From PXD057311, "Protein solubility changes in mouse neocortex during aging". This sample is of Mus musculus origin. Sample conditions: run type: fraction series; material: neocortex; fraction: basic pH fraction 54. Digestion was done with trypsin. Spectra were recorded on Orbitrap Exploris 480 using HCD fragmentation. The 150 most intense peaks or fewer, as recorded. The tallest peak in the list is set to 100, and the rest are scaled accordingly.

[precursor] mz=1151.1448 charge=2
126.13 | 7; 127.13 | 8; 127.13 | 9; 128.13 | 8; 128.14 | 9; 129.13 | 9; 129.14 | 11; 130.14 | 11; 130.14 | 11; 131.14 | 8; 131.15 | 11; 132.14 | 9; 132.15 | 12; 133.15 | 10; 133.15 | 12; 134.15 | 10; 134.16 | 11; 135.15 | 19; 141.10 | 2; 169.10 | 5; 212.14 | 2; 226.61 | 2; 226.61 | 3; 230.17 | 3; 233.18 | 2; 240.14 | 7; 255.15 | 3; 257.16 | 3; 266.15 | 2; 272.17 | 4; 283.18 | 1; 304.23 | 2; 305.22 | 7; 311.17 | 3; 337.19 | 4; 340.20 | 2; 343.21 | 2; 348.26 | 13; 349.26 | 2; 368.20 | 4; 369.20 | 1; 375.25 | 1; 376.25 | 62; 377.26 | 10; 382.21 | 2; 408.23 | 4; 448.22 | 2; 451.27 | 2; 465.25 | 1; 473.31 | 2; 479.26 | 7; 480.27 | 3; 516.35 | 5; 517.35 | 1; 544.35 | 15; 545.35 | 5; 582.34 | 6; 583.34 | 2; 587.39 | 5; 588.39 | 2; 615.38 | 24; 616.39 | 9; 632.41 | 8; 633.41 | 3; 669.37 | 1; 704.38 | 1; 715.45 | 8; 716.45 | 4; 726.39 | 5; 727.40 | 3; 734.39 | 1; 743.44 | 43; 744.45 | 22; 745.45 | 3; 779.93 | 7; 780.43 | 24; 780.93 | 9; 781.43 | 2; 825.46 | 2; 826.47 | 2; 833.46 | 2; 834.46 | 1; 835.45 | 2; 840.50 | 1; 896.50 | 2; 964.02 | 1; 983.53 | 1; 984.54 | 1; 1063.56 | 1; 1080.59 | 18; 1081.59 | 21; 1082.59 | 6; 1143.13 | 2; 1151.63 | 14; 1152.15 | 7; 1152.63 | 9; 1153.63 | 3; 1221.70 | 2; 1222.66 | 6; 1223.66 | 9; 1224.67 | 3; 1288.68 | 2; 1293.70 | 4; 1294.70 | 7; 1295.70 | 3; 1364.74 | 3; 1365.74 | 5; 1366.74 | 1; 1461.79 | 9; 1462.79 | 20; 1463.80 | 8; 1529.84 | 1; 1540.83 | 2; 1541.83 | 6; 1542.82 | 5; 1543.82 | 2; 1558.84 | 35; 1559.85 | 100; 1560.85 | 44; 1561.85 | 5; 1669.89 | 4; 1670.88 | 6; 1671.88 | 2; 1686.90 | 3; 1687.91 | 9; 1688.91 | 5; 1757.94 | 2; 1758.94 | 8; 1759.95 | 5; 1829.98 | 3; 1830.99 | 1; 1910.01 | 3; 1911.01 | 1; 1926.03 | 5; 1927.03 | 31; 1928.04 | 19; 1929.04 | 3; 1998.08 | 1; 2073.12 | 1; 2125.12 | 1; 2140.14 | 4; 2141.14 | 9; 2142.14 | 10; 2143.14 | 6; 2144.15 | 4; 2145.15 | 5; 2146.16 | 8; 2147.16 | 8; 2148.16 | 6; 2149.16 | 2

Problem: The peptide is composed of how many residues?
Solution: Residues: 23.

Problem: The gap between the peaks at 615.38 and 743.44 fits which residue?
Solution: That is a gap of 128.06, so it matches glutamine (Q) (residue mass 128.06).

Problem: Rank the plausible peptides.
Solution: [+304.2071]-APAAQPPAAAAPSAVGSPAAAPR
ID confidence: 99%

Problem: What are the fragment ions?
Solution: 126.13 (tag reporter); 127.13 (tag reporter); 127.13 (tag reporter); 128.13 (tag reporter); 128.14 (tag reporter); 129.13 (tag reporter); 129.14 (tag reporter); 130.14 (tag reporter); 130.14 (tag reporter); 131.14 (tag reporter); 131.15 (tag reporter); 132.14 (tag reporter); 132.15 (tag reporter); 133.15 (tag reporter); 133.15 (tag reporter); 134.15 (tag reporter); 134.16 (tag reporter); 135.15 (tag reporter); 141.10 (internal PA-CO); 169.10 (internal PA); 240.14 (internal PAA); 255.15 (y2-NH3); 266.15 (internal PPA); 272.17 (y2); 305.22 (tag ion); 311.17 (internal PAAA); 337.19 (internal PPAA); 343.21 (y3); 348.26 (a1); 349.26 (a1 M+1); 368.20 (internal PAAQ); 369.20 (internal PAAQ M+1); 376.25 (b1); 377.26 (b1 M+1); 382.21 (internal PAAAA); 408.23 (internal PPAAA); 465.25 (internal PAAQP); 473.31 (b2); 479.26 (internal PPAAAA); 480.27 (internal PPAAAA M+1); 516.35 (a3); 517.35 (a3 M+1); 544.35 (b3); 545.35 (b3 M+1); 582.34 (y6); 583.34 (y6 M+1); 587.39 (a4); 588.39 (a4 M+1); 615.38 (b4); 616.39 (b4 M+1); 669.37 (y7); 715.45 (a5); 716.45 (a5 M+1); 726.39 (y8); 727.40 (y8 M+1); 743.44 (b5); 744.45 (b5 M+1); 745.45 (b5 M+2); 779.93 (y18²⁺); 825.46 (y9); 826.47 (y9 M+1); 840.50 (b6); 896.50 (y10); 983.53 (y11); 984.54 (y11 M+1); 1063.56 (y12-NH3); 1080.59 (y12); 1081.59 (y12 M+1); 1082.59 (y12 M+2); 1221.70 (b11); 1222.66 (y14); 1293.70 (y15); 1364.74 (y16); 1461.79 (y17); 1540.83 (y18-H2O); 1558.84 (y18); 1669.89 (y19-NH3); 1670.88 (y19-NH3 M+1); 1671.88 (y19-NH3 M+2); 1686.90 (y19); 1757.94 (y20); 1926.03 (y22)